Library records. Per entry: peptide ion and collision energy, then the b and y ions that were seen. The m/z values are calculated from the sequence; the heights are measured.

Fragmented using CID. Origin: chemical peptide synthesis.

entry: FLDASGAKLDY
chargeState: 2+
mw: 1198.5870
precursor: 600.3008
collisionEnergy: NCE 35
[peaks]
1) {182.081, 10} y1
2) {261.160, 31} b2
3) {297.108, 16} y2
4) {305.166, 1} y5++
5) {376.187, 30} b3
6) {377.193, 4} y7++
7) {395.708, 1} b8++
8) {410.192, 5} y3
9) {412.711, 1} y8++
10) {447.224, 18} b4
11) {452.250, 2} b9++
12) {470.225, 2} y9++
13) {509.764, 49} b10++
14) {526.767, 3} y10++
15) {534.256, 20} b5
16) {538.287, 19} y4
17) {591.277, 19} b6
18) {609.324, 9} y5
19) {662.314, 12} b7
20) {666.346, 53} y6
21) {753.378, 60} y7
22) {790.409, 11} b8
23) {824.415, 26} y8
24) {903.493, 29} b9
25) {939.442, 100} y9
26) {1018.520, 48} b10
27) {1052.526, 3} y10
$$$$

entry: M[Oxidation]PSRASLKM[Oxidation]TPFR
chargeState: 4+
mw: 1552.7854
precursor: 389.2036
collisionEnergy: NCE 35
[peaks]
1) {175.119, 2} y1
2) {210.124, 6} y3++
3) {244.618, 3} b4++
4) {245.095, 3} b2
5) {260.648, 3} y4++
6) {280.136, 2} b5++
7) {296.497, 1} b8+++
8) {303.506, 2} y7+++
9) {322.187, 8} y2
10) {323.652, 3} b6++
11) {332.127, 1} b3
12) {332.516, 1} y8+++
13) {334.165, 5} y5++
14) {379.191, 14} b10+++
15) {398.213, 1} y6++
16) {408.229, 1} y10+++
17) {411.542, 1} b11+++
18) {419.240, 26} y3
19) {437.240, 17} y11+++
20) {444.242, 6} b8++
21) {454.755, 6} y7++
22) {460.565, 1} b12+++
23) {469.591, 100} y12+++
24) {488.229, 1} b4
25) {498.271, 2} y8++
26) {520.288, 6} y4
27) {533.789, 3} y9++
28) {616.810, 1} b11++
29) {646.298, 1} b6
30) {655.356, 1} y11++
31) {667.323, 2} y5
32) {690.344, 1} b12++
33) {759.382, 2} b7
34) {887.477, 1} b8
$$$$

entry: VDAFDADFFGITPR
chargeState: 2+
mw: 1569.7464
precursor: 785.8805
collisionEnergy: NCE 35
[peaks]
1) {272.172, 19} y2
2) {286.140, 4} b3
3) {373.219, 100} y3
4) {419.235, 1} y7++
5) {433.208, 4} b4
6) {486.303, 9} y4
7) {512.267, 1} y9++
8) {543.325, 56} y5
9) {548.235, 9} b5
10) {569.780, 1} y10++
11) {619.272, 8} b6
12) {643.314, 2} y11++
13) {678.833, 6} y12++
14) {690.393, 42} y6
15) {734.299, 12} b7
16) {736.346, 1} y13++
17) {837.462, 30} y7
18) {881.368, 17} b8
19) {952.489, 38} y8
20) {1023.526, 29} y9
21) {1028.436, 29} b9
22) {1085.457, 10} b10
23) {1138.553, 35} y10
24) {1198.542, 98} b11
25) {1285.621, 9} y11
26) {1299.589, 20} b12
27) {1356.658, 3} y12
28) {1396.642, 1} b13
29) {1471.685, 1} y13
$$$$

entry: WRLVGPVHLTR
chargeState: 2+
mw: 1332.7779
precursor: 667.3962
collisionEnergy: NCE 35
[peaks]
1) {276.167, 5} y2
2) {313.193, 1} y5++
3) {343.188, 33} b2
4) {355.211, 1} b6++
5) {389.251, 7} y3
6) {390.230, 5} y7++
7) {456.272, 8} b3
8) {473.275, 46} b8++
9) {496.306, 4} y9++
10) {526.310, 12} y4
11) {529.817, 24} b9++
12) {555.340, 13} b4
13) {574.357, 11} y10++
14) {580.340, 18} b10++
15) {612.362, 19} b5
16) {625.378, 7} y5
17) {709.414, 2} b6
18) {722.431, 34} y6
19) {779.452, 65} y7
20) {808.483, 32} b7
21) {878.521, 48} y8
22) {945.542, 21} b8
23) {991.605, 100} y9
24) {1058.626, 10} b9
25) {1147.706, 1} y10
26) {1159.673, 15} b10
$$$$

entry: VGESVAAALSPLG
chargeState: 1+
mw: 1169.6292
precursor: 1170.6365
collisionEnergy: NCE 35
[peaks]
1) {373.172, 2} b4
2) {373.208, 2} y4
3) {472.240, 1} b5
4) {486.292, 1} y5
5) {543.277, 2} b6
6) {557.329, 4} y6
7) {614.314, 9} b7
8) {628.366, 11} y7
9) {685.352, 25} b8
10) {699.404, 36} y8
11) {798.436, 55} b9
12) {798.472, 55} y9
13) {885.468, 100} b10
14) {885.504, 100} y10
15) {982.520, 12} b11
16) {1014.547, 2} y11
17) {1071.568, 1} y12
18) {1095.604, 50} b12
$$$$

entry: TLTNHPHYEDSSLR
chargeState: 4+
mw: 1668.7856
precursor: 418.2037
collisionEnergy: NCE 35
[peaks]
1) {144.605, 2} y2++
2) {175.119, 12} y1
3) {188.121, 24} y3++
4) {215.139, 66} b2
5) {231.637, 12} y4++
6) {284.148, 6} b5++
7) {288.203, 52} y2
8) {289.151, 11} y5++
9) {316.187, 3} b3
10) {322.159, 4} b8+++
11) {332.674, 3} b6++
12) {336.158, 2} y8+++
13) {365.174, 32} b9+++
14) {368.509, 3} y9+++
15) {375.235, 77} y3
16) {401.204, 16} b7++
17) {403.516, 36} b10+++
18) {432.527, 20} b11+++
19) {435.204, 15} y7++
20) {461.537, 1} b12+++
21) {462.267, 31} y4
22) {482.735, 4} b8++
23) {503.733, 5} y8++
24) {523.587, 100} y13+++
25) {547.257, 9} b9++
26) {552.259, 43} y9++
27) {567.289, 3} b5
28) {577.294, 32} y5
29) {604.770, 54} b10++
30) {620.789, 15} y10++
31) {648.286, 24} b11++
32) {664.341, 1} b6
33) {677.810, 2} y11++
34) {691.802, 4} b12++
35) {706.337, 3} y6
36) {748.344, 1} b13++
37) {801.400, 1} b7
38) {869.400, 1} y7
39) {964.464, 1} b8
40) {1006.459, 1} y8
41) {1093.506, 1} b9
$$$$